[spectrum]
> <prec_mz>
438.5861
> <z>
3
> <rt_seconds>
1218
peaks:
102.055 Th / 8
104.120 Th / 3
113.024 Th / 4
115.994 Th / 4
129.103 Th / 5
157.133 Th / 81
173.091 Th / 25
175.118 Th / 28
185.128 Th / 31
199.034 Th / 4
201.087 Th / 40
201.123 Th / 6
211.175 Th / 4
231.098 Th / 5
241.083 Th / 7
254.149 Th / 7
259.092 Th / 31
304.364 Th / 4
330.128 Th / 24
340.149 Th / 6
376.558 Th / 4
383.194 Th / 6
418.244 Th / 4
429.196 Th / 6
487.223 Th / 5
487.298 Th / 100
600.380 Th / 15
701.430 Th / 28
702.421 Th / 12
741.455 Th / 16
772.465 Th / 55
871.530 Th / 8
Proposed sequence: IAEEVATIPSKR (99%)
Mods: none
Monoisotopic mass: 1312.7351 Da
Mass error: +1.1 ppm
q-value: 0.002
Precursor neutral mass: 1312.736 Da
Residues whose order the peaks leave open: I1-A2, P9-K11
Annotation:
- 102.055: imm(E)
- 157.133: a2
- 173.091: internal AT
- 175.118: y1
- 185.128: b2
- 201.087: internal AE
- 231.098: internal EE-CO
- 241.083: internal EE-H2O
- 259.092: internal EE
- 330.128: internal AEE
- 429.196: internal AEEV
- 487.298: y4
- 600.380: y5
- 701.430: y6
- 772.465: y7
- 871.530: y8

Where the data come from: Sample organism: Prorocentrum donghaiense. Conditions of this sample: material: cells (field phytoplankton); setting: coastal sea, dinoflagellate bloom area; extract: tryptic peptides, high-pH reversed-phase fraction. Protein digestion was performed with trypsin. Instrument: Q Exactive HF; fragmentation: HCD.